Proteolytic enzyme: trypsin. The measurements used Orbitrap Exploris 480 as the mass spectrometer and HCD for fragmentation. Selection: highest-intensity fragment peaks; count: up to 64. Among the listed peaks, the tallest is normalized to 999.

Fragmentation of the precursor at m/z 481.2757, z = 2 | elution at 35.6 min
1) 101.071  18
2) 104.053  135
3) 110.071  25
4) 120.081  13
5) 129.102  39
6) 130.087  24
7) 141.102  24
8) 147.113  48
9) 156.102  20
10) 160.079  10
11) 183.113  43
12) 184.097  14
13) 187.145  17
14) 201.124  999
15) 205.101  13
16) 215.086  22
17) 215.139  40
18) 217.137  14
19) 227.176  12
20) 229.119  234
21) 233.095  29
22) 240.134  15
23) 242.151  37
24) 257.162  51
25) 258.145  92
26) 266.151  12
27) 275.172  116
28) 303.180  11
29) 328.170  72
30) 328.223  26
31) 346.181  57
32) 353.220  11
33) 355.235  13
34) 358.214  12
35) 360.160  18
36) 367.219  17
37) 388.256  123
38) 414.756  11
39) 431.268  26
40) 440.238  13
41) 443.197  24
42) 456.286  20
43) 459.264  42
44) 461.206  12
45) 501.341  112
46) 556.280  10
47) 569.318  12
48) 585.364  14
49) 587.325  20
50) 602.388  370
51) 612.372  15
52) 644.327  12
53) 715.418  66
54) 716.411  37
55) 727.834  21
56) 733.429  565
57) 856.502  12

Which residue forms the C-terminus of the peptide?
K, lysine.

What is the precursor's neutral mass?
960.537 Da, obtained as 2 × (m/z − 1.00728).

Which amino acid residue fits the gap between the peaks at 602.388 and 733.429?
For a gap of 131.041, the match is methionine (M), with residue mass 131.040.

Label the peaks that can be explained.
y1 147.113
y2 275.172
y3 388.256
y4 501.341
y5 602.388
y6 733.429
y6++ 367.219
b2 229.119
b3 360.160
b4 461.206
y1-H2O 129.102
y1-NH3 130.087
y2-H2O 257.162
y2-NH3 258.145
y5-NH3 585.364
y6-H2O 715.418
y6-H2O++ 358.214
y7-H2O++ 414.756
b4-H2O 443.197
b5-H2O 556.280
a2 201.124
internal TL-CO 187.145
internal MT-CO 205.101
internal MT-H2O 215.086
internal TL 215.139
internal LL 227.176
internal MT 233.095
internal LQ 242.151
internal LMT-H2O 328.170
internal TLL 328.223
internal LMT 346.181
internal LLQ 355.235
internal TLLQ 456.286
internal LMTL 459.264
imm Q 101.071
imm M 104.053

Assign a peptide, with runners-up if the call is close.
DLMTLLQK
Conf.: very strong